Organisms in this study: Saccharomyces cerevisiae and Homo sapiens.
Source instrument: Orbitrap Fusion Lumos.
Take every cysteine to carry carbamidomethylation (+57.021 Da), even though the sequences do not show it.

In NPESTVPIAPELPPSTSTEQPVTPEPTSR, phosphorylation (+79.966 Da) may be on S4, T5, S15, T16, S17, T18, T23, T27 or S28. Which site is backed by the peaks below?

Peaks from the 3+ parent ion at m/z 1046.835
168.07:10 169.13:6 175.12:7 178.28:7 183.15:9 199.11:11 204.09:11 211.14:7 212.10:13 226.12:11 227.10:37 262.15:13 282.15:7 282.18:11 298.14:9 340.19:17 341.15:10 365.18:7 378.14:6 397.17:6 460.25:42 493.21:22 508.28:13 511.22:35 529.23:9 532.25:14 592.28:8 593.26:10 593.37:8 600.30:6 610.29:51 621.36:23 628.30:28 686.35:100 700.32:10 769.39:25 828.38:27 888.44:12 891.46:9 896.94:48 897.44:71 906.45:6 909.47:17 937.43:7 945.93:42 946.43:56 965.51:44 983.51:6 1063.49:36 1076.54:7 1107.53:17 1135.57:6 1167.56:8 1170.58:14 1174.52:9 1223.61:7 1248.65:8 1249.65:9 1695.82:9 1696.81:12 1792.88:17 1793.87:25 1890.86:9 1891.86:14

With the modification on T23 there is a fit to y4 at 460.25 and y6 at 686.35; with it on T27 there is not. The fragment evidence, y9^2 at 532.25 and y9 at 1063.49, agrees with T23 but not with T18. y2 at 262.15, y4 at 460.25 and y6 at 686.35: consistent with T23, not with S28. T23 bears the modification, and the peptide is NPESTVPIAPELPPSTSTEQPVT(ph)PEPTSR.

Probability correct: 0.99
Interpreted peaks: 175.12 [y1], 183.15 [PI-28 internal], 199.11 [PT internal], 211.14 [PI internal], 212.10 [b2], 226.12 [QP internal], 227.10 [PE internal], 262.15 [y2], 282.15 [PPS internal], 282.18 [PIA internal], 298.14 [APE internal], 340.19 [PEL internal], 341.15 [b3], 378.14 [PVT(ph) internal], 460.25 [y4], 508.28 [PIAPE internal], 511.22 [b5-18], 529.23 [b5], 532.25 [y9^2], 600.30 [a6], 610.29 [b6-18], 621.36 [PIAPEL internal], 628.30 [b6], 686.35 [y6], 769.39 [y7-98], 891.46 [b9-18], 896.94 [y17-98^2], 897.44 [y17-98^2 13C], 909.47 [b9], 945.93 [y17^2], 946.43 [y17^2 13C], 965.51 [y9-98], 1063.49 [y9], 1135.57 [b11], 1174.52 [y10-17], 1248.65 [b12], 1249.65 [b12 13C], 1695.82 [y16-98], 1696.81 [y16-98 13C], 1792.88 [y17-98], 1793.87 [y17-98 13C], 1890.86 [y17], 1891.86 [y17 13C]